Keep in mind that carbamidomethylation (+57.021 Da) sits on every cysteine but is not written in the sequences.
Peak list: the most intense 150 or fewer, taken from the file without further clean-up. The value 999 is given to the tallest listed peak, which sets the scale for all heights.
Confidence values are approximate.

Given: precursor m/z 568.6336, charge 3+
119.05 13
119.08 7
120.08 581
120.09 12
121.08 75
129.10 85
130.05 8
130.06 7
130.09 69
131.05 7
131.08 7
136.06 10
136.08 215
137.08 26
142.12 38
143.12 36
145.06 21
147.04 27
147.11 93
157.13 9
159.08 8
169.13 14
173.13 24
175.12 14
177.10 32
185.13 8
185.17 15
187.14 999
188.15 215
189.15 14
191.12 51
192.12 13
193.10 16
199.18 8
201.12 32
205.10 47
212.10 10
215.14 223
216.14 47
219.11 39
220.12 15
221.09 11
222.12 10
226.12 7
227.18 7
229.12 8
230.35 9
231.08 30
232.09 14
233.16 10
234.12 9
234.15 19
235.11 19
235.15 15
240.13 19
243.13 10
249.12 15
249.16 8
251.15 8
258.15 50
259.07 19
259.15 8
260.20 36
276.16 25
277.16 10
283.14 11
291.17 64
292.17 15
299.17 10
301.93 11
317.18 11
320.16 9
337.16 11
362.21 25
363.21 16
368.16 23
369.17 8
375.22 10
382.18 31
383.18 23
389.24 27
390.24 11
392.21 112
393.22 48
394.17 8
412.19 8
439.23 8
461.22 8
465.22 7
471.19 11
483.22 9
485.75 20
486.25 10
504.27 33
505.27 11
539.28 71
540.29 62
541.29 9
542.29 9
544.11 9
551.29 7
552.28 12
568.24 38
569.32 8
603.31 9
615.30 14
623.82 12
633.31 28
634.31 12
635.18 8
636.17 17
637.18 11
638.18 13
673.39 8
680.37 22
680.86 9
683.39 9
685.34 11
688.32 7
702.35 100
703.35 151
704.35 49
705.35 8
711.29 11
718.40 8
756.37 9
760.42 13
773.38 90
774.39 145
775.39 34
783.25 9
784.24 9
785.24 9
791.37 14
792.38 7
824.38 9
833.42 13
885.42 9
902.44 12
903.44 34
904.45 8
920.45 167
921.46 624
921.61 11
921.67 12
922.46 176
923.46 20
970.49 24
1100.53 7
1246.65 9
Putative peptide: SGSLLYLHDTLEDIK - 90%
Calculated mass: 1702.8778 Da
Mass error: +0.7 ppm
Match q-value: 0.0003
Measured neutral mass: 1702.879 Da
Order taken from the database: S1-G2, T10-L11
Explained peaks:
mz,ion
136.08,Y immonium
147.11,y1
129.10,y1-H2O
130.09,y1-NH3
260.20,y2
504.27,y4
137.08,Y immonium iso1
970.49,y8
680.37,y11++
145.06,b2
485.75,y8++
232.09,b3
833.42,y7
623.82,y10++
505.27,y4 iso1
486.25,y4-H2O
375.22,y3
542.29,y9++
680.86,y11++ iso1
718.40,y6
Probably co-isolated: TIFAYFTGSK, 2+, precursor 567.80. Ions: b2 215.14, y2 234.15, y3 291.17, b3 362.21, y4 392.21, y5 539.28, y6 702.35, y7 773.38, y8 920.45

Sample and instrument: The sample material stems from Homo sapiens. Sample details: time: 7 h; method: label-free. Proteolytic enzyme: trypsin. Fragmentation was carried out by HCD.